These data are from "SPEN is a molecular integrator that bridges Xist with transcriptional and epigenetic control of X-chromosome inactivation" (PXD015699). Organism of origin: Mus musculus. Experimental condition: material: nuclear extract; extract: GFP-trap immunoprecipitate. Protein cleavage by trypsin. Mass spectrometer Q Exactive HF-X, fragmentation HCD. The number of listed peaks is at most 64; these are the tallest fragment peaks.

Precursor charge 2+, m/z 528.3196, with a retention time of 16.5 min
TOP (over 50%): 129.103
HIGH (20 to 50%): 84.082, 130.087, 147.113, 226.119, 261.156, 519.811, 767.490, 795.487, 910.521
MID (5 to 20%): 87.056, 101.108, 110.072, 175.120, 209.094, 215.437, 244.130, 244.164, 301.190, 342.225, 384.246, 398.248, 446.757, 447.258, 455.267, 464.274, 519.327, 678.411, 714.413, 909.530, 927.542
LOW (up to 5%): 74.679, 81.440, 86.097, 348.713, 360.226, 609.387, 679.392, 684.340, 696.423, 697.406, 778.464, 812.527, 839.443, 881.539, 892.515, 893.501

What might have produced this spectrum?
KGRPIGSVNK
Match confidence: very high, 99%
Also possible: none found

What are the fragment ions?
84.082 imm. K-17, 86.097 imm. L/I, 87.056 imm. N, 101.108 a1, 129.103 y1-18, 130.087 y1-17, 147.113 y1, 244.130 y2-17, 261.156 y2, 342.225 b3, 348.713 b7^2, 360.226 y3, 398.248 b8^2, 446.757 b9-17^2, 447.258 y4, 455.267 b9^2, 464.274 y9^2, 519.811 p-17^2, 609.387 b6, 678.411 b7-18, 679.392 b7-17, 696.423 b7, 714.413 y7, 767.490 a8, 778.464 b8-17, 795.487 b8, 881.539 a9, 909.530 b9, 910.521 y9-17, 927.542 y9